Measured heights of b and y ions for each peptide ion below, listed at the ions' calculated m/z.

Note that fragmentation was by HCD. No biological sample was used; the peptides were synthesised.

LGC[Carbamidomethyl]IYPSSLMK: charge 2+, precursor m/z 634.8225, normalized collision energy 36
147.113 10 y1
171.113 9 b2
278.153 16 y2
331.143 75 b3
331.681 2 y6++
391.237 7 y3
478.269 11 y4
565.301 10 y5
662.354 100 y6
825.417 71 y7
938.502 17 y8
1098.532 2 y9
1155.554 9 y10

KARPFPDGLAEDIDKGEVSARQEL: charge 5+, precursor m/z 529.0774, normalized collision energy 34
132.102 100 y1
200.139 7 b2
300.684 5 b5++
349.211 7 b6++
352.190 6 y6++
356.240 6 b3
406.724 20 b7++
435.235 60 b8++
491.777 89 b9++
527.296 56 b10++
545.304 18 y4
558.804 11 y10++
570.965 4 b16+++
591.817 17 b11++
600.362 15 b5
613.979 13 b17+++
616.341 40 y5
649.330 35 b12++
672.859 14 y12++
703.373 42 y6
705.872 6 b13++
730.362 21 y20+++
730.373 21 y13++
763.386 12 b14++
794.894 9 y14++
802.442 10 y7
812.441 14 b7
827.433 6 b15++
830.413 13 y15++
869.463 22 b8
920.465 7 b17++
931.484 4 y8
982.547 7 b9
988.506 14 y9

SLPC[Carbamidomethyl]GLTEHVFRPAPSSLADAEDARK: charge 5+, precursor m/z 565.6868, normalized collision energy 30
147.113 12 y1
187.629 9 y3++
201.123 59 b2
245.143 8 y4++
303.214 3 y2
309.664 11 y5++
345.182 47 y6++
374.251 56 y3
402.696 26 y7++
438.215 28 y8++
489.278 59 y4
494.757 9 y9++
538.273 10 y10++
577.632 8 y16+++
583.963 18 b16+++
610.655 15 y17+++
618.321 61 y5
628.312 10 b6
630.315 10 y12++
656.341 17 y18+++
689.358 61 y6
699.353 3 b12++
699.355 3 y19+++
733.038 10 y20+++
736.369 19 b21+++
770.733 4 y21+++
783.398 17 b14++
789.740 32 y22+++
792.410 11 y15++
804.385 100 y7
843.083 35 y23+++
865.945 12 y16++
875.422 89 y8
875.434 89 y24+++
875.441 89 b16++
915.479 11 y17++

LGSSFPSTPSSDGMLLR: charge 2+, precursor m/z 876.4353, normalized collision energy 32
171.113 5 b2
175.119 5 y1
258.145 4 b3
288.203 2 y2
345.177 2 b4
401.287 2 y3
488.250 4 y9++
492.245 4 b5
532.328 1 y4
538.774 2 y10++
589.349 25 y5
630.816 9 y12++
704.350 4 y13++
777.378 1 b8
791.408 3 y7
878.440 4 y8
975.493 58 y9
1076.541 8 y10
1163.573 14 y11
1260.625 100 y12
1407.694 4 y13
1494.726 1 y14

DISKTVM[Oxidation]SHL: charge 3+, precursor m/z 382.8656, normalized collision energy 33
132.102 68 y1
229.118 22 b2
269.161 91 y2
301.652 3 y5++
356.193 53 y3
416.223 22 y7++
459.739 45 y8++
503.228 45 y4
508.247 9 b9++
545.293 10 b5
602.297 31 y5
703.344 100 y6
831.439 2 y7

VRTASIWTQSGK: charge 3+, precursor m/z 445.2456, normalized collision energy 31
147.113 19 y1
204.134 4 y2
256.177 2 b2
258.150 3 b5++
291.166 11 y3
353.680 1 y6++
410.222 4 y7++
419.225 7 y4
428.262 4 b4
458.256 2 b8++
515.294 36 b5
520.273 30 y5
628.378 29 b6
706.352 100 y6
814.457 2 b7
819.436 8 y7